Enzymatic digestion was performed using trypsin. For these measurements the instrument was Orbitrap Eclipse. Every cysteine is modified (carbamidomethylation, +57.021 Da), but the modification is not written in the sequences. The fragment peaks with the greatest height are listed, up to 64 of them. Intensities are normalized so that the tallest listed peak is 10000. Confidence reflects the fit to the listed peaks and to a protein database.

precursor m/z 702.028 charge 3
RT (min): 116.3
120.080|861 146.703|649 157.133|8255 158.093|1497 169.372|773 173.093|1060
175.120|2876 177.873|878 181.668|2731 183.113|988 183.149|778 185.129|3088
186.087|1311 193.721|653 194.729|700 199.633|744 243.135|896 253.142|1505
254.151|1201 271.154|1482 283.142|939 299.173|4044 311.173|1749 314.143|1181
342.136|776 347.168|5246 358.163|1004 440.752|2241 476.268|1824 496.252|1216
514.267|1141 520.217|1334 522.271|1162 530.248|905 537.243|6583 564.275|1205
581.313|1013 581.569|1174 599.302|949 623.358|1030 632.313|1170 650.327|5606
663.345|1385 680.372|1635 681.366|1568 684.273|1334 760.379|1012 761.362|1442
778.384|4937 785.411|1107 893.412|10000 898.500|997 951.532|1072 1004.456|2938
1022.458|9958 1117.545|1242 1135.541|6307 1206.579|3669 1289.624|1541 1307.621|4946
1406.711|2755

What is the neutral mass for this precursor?
2103.062 Da, found by subtracting 1.00728 from the m/z and multiplying the difference by 3.

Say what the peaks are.
y7 = 893.412 | y8 = 1022.458 | a2 = 157.133 | y4 = 537.243 | y9 = 1135.541 | y5 = 650.327 | y3 = 347.168 | y11 = 1307.621 | y6 = 778.384 | b3 = 299.173 | y10 = 1206.579 | b2 = 185.129 | y1 = 175.120 | b8-H2O = 680.372 | y11-H2O = 1289.624 | y1-NH3 = 158.093 | y6-NH3 = 761.362 | y4-NH3 = 520.217 | internal NA = 186.087 | y5-H2O = 632.313 | b11-H2O = 951.532 | internal AT = 173.093 | y6-H2O = 760.379 | internal LED = 358.163 | b10 = 898.500 | internal LE = 243.135

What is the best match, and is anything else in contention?
ALNAGATVVTALEDQLW(kyn)GDR (90%)